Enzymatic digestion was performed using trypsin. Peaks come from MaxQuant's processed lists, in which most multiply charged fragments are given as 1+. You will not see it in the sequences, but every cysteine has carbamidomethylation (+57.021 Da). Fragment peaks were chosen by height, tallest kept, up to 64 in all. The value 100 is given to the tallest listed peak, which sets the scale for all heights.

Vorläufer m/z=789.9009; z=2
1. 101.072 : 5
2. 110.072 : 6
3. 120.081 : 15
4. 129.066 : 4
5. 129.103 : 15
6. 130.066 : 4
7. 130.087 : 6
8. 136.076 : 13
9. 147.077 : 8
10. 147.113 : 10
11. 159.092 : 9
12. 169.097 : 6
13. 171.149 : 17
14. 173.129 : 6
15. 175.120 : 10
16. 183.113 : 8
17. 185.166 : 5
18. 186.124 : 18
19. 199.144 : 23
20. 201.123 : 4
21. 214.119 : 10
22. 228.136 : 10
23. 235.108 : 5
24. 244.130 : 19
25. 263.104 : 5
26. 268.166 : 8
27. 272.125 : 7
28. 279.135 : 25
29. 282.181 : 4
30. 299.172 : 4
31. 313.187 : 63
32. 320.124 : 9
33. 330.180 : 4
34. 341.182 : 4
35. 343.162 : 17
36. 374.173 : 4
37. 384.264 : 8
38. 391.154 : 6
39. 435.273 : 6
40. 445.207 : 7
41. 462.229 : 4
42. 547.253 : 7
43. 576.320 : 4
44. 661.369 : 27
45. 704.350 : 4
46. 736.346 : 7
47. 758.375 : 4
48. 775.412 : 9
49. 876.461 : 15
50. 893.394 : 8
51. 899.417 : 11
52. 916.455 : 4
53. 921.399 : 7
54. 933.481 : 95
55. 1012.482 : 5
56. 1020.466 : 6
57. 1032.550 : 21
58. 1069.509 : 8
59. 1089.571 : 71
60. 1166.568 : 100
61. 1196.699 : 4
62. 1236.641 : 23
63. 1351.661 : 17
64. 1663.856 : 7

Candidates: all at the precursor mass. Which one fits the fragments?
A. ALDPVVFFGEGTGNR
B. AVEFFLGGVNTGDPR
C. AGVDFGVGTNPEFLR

AGVDFGVGTNPEFLR, option C.

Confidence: 99%
Peak assignments: a2 (101.072) | F immonium (120.081) | b2 (129.066) | y1 (175.120) | int(GVG) (214.119) | b3 (228.136) | int(DF-CO) (235.108) | int(DF) (263.104) | int(GVD) (272.125) | int(DFG) (320.124) | b4 (343.162) | int(PEF) (374.173) | y3 (435.273) | b6 (547.253) | y5 (661.369) | y6 (775.412) | y7 (876.461) | y8-NH3 (916.455) | y8 (933.481) | y9 (1032.550) | y10 (1089.571) | y11 (1236.641) | y12 (1351.661)